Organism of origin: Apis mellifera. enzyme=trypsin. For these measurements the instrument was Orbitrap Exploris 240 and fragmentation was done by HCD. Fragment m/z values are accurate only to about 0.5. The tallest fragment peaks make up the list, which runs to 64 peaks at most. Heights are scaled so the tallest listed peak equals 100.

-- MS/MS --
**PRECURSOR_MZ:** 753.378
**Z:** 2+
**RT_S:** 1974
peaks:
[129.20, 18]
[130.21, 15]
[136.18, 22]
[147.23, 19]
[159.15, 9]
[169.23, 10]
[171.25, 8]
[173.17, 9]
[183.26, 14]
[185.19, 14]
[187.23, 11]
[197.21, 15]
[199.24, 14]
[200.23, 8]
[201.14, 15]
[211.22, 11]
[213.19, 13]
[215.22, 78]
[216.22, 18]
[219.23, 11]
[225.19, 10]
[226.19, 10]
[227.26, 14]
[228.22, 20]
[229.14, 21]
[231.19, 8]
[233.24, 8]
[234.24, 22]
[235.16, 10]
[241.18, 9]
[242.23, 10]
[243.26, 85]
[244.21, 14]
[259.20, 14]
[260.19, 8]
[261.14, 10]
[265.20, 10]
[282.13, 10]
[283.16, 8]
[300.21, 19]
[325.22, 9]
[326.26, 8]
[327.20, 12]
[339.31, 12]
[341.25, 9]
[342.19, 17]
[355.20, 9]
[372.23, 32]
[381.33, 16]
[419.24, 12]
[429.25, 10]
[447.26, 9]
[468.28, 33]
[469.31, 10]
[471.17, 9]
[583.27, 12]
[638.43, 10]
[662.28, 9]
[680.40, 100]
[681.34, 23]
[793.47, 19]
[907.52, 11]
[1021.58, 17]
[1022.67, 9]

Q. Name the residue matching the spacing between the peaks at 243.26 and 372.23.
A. A residue mass of 129.04, that of glutamate (E), matches the observed gap of 128.97.

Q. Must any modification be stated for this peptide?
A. No reportable modification.

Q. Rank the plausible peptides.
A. LEELNNLPDSFSK
Posterior probability: 99%

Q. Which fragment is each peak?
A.
y1-H2O	129.20
y1	147.23
a2	215.22
b2-H2O	225.19
y2	234.24
b2	243.26
b3	372.23
y3	381.33
y4	468.28
y4 isotope	469.31
y5	583.27
y6	680.40
y6 isotope	681.34
y7	793.47
y8	907.52
y9	1021.58
y9 isotope	1022.67

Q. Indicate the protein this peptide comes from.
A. ATP-binding cassette sub-family G member 1 (414051, A0A7M7LPJ7), residues 333 to 345.

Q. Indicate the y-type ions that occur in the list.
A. y1, y2, y3, y4, y5, y6, y7, y8 and y9.

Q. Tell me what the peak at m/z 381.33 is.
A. That peak, m/z 381.33, is y3: the last 3 residues (FSK), charge 1+.

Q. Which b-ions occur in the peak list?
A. b2 and b3.